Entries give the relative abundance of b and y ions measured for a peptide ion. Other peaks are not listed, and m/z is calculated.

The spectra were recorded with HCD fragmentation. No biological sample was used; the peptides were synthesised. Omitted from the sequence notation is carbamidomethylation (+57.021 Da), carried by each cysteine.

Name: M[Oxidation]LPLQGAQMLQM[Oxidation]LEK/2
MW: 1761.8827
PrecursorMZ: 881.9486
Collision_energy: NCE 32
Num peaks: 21
147.113 25 y1
261.127 41 b2
276.155 16 y2
358.180 25 b3
389.239 12 y3
471.264 7 b4
536.275 27 y4
646.820 22 y11²⁺
664.333 34 y5
703.363 9 y12²⁺
727.381 10 b7
751.889 100 y13²⁺
777.417 23 y6
808.431 8 y14²⁺
908.458 29 y7
1036.517 13 y8
1107.554 19 y9
1164.575 89 y10
1292.634 29 y11
1405.718 10 y12
1502.771 39 y13

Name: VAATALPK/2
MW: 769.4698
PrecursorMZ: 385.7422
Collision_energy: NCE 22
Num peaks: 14
147.113 1 y1
171.113 40 b2
242.150 4 b3
244.166 20 y2
265.171 1 y5²⁺
300.689 1 y6²⁺
336.208 1 y7²⁺
343.198 1 b4
357.250 2 y3
414.235 1 b5
527.319 1 b6
529.334 13 y5
600.372 100 y6
671.409 61 y7

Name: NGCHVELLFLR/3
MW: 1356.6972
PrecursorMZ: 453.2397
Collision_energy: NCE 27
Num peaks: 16
175.119 13 y1
218.139 7 y3²⁺
274.681 10 y4²⁺
288.203 16 y2
349.140 2 b6²⁺
435.271 100 y3
469.161 2 b4
548.355 40 y4
568.230 2 b5
593.824 6 y9²⁺
622.334 27 y10²⁺
661.440 19 y5
697.272 14 b6
790.482 13 y6
810.356 12 b7
889.551 8 y7

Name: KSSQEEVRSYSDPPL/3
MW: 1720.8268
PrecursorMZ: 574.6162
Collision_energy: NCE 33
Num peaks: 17
132.102 17 y1
216.134 3 b2
229.155 69 y2
303.166 1 b3
326.207 31 y3
431.225 2 b4
472.743 1 b8²⁺
516.259 2 b9²⁺
560.267 3 b5
597.791 4 b10²⁺
641.307 9 b11²⁺
646.312 1 y11²⁺
689.310 3 b6
691.330 3 y6
698.821 100 b12²⁺
747.347 16 b13²⁺
788.378 2 b7

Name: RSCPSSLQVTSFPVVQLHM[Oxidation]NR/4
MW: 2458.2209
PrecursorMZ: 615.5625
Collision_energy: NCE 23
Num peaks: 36
251.116 1 b4²⁺
289.162 1 y2
294.632 1 b5²⁺
370.534 3 y9³⁺
394.690 14 b7²⁺
404.171 8 b3
419.557 4 y10³⁺
436.197 1 y3
457.237 2 y7²⁺
458.719 22 b8²⁺
482.250 4 y12³⁺
506.771 1 y8²⁺
508.253 26 b9²⁺
515.273 4 y13³⁺
555.298 61 y9²⁺
557.959 4 y14³⁺
558.777 14 b10²⁺
573.256 6 y4
588.256 8 b5
595.654 1 y15³⁺
602.293 4 b11²⁺
628.832 27 y10²⁺
672.348 49 y11²⁺
675.288 35 b6
686.340 4 y5
722.872 100 y12²⁺
724.363 10 b19³⁺
739.370 1 y19³⁺
772.406 63 y13²⁺
788.372 26 b7
814.399 5 y6
836.435 24 y14²⁺
913.467 5 y7
916.431 34 b8
1015.499 7 b9
1109.588 5 y9

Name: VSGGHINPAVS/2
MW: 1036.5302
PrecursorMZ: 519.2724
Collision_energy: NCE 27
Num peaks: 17
106.050 4 y1
187.108 4 b2
205.118 20 y2
333.172 7 b7²⁺
373.208 4 y4
381.698 36 b8²⁺
417.217 46 b9²⁺
438.210 2 b5
466.751 11 b10²⁺
487.251 1 y5
551.294 5 b6
665.337 38 b7
762.389 2 b8
833.426 100 b9
851.437 2 y9
932.495 6 b10
938.469 1 y10

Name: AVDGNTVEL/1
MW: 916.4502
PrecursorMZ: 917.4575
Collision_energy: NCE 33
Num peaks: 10
132.102 3 y1
171.113 60 b2
261.145 15 y2
286.140 42 b3
343.161 24 b4
360.213 5 y3
457.204 41 b5
558.252 100 b6
657.320 11 b7
786.363 3 b8

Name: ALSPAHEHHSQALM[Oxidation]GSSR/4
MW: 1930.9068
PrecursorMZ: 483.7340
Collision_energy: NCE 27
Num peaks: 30
175.119 2 y1
185.128 21 b2
262.151 2 y2
272.160 5 b3
277.124 6 y5²⁺
333.666 3 y6²⁺
349.183 4 y3
406.204 39 y4
422.871 1 b12³⁺
498.229 11 y13³⁺
521.908 5 y14³⁺
534.255 2 b10²⁺
545.259 6 y10²⁺
553.240 31 y5
554.258 31 y15³⁺
583.269 100 y16³⁺
598.284 16 b11²⁺
613.788 3 y11²⁺
620.964 6 y17³⁺
633.802 43 b12²⁺
666.324 6 y6
678.310 2 y12²⁺
690.344 10 b13²⁺
737.361 4 y7
746.839 8 y13²⁺
763.862 1 b14²⁺
782.358 7 y14²⁺
830.884 2 y15²⁺
865.420 2 y8
952.452 3 y9

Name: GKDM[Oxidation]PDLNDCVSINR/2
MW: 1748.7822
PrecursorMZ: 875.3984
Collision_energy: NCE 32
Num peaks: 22
175.119 10 y1
186.124 18 b2
289.162 8 y2
301.151 17 b3
402.246 7 y3
448.186 23 b4
489.278 21 y4
588.346 5 y5
651.809 18 y11²⁺
660.266 7 b6
725.327 7 y12²⁺
748.377 29 y6
773.350 5 b7
863.404 14 y7
977.447 28 y8
1002.420 4 b9
1090.531 26 y9
1205.558 11 y10
1261.519 4 b11
1302.611 100 y11
1449.646 4 y12
1564.673 8 y13